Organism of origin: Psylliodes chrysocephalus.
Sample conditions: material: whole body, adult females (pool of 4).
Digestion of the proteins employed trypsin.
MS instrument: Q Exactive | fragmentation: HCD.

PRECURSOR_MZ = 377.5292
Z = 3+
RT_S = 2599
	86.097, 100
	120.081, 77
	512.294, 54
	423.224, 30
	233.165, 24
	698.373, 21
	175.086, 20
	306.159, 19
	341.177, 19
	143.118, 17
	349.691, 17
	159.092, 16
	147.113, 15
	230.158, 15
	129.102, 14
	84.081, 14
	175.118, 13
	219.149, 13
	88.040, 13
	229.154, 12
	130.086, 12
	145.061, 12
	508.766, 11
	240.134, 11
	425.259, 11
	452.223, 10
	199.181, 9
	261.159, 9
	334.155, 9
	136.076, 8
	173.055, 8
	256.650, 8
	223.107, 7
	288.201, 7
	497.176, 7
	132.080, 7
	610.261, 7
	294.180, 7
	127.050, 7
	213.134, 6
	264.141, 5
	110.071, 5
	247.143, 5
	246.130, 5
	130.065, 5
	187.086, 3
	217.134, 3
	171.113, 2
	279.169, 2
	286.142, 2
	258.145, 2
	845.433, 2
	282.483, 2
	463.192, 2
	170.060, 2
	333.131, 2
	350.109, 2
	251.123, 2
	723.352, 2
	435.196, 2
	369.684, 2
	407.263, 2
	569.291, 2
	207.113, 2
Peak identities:
ion	m/z
y1+ +R	175.118
y2+ +I	288.201
y3+ +H	425.259
y3++	213.134
y4+ +S	512.294
y4++	256.650
y5+ +W	698.373
y5++	349.691
y6+ +F	845.433
y6++	423.224
y6+++	282.483
b2+ +DG	173.055
b3+ +L	286.142
y5-NH3++	341.177
a1+	88.040
a2+	145.061
a3+	258.145
int(GL-CO)	143.118
int(GL)	171.113
int(LF-CO)	233.165
int(LF)	261.159
int(FW-CO)	306.159
int(FW)	334.155
immonium L/I	86.097
immonium H	110.071
immonium F	120.081
immonium W	159.092
Hits:
- DGLFWSHIR, near certain
PTMs: none; Elemental formula: C53H75N15O13; Monoisotopic mass: 1129.5669 Da; Mass error: -1.0 ppm; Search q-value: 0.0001; Taxon: Psylliodes chrysocephalus; Order not fixed by the main ion series: D1-G2